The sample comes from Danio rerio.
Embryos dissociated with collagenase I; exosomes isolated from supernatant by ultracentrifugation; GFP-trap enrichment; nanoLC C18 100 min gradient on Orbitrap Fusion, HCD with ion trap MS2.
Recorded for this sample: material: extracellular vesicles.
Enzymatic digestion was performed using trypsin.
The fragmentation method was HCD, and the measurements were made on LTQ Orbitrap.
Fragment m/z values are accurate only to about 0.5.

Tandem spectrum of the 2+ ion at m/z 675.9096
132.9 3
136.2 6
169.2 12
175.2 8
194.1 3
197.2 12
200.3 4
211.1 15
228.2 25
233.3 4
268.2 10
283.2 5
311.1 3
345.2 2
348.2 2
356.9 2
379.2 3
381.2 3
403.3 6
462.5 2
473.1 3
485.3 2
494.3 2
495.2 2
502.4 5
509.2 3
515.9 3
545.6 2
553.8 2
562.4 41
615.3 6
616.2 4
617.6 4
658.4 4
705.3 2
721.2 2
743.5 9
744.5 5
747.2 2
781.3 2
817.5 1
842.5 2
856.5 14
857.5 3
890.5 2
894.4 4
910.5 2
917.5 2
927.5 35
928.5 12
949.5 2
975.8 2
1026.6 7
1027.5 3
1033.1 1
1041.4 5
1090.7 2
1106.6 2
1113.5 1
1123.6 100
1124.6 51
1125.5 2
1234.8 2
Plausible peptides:
1) VQPVALQLVLDR (99%)
Modified residues: none | Elemental formula: C61H107N17O17 | Error: +1.2 ppm | Matched intensity: 72% | Bond coverage: 9 of 11 | Termini: one end was not made by the enzyme | Stretches of unproven order: V1-Q2, L10-D11
Fragment annotation: 175.2: y1, 200.3: a2, 211.1: b2-17, 228.2: b2, 403.3: y3, 485.3: y4-17, 502.4: y4, 562.4: y10^2+, 615.3: y5, 743.5: y6, 744.5: y6 iso1, 856.5: y7, 857.5: y7 iso1, 910.5: y8-17, 927.5: y8, 928.5: y8 iso1, 1026.6: y9, 1027.5: y9 iso1, 1123.6: y10, 1124.6: y10 iso1